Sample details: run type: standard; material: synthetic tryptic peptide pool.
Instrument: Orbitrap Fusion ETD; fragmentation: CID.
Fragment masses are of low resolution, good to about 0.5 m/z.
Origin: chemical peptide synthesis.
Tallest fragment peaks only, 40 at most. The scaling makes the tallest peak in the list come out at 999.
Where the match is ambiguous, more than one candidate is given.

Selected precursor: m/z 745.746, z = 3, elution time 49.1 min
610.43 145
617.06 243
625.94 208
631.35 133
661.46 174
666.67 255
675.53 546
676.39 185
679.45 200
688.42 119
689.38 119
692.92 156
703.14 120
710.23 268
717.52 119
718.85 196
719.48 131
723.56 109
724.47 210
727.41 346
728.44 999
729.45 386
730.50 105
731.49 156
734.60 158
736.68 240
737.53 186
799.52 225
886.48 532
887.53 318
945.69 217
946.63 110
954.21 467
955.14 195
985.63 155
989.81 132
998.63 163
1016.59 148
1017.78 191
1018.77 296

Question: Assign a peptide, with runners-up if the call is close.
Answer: SLGAPVLHAVASM(ox)VSAPLETLR, probability 99%

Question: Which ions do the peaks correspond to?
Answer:
  728.44 y6
  675.53 b14^2
  886.48 y8
  954.21 y18^2
  729.45 y6 M+1
  887.53 y8 M+1
  799.52 y7 or y15^2
  625.94 b13^2
  718.85 b15^2
  985.63 y9
  1016.59 b11
  610.43 y11^2 or a7
  631.35 y5
  989.81 y19^2

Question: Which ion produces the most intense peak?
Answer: Ion: y6. m/z: 728.44. Corresponds to the last 6 residues (PLETLR), charge 1+.

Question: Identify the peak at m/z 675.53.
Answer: m/z 675.53 is b14^2: the first 14 residues (SLGAPVLHAVASMV), charge 2+.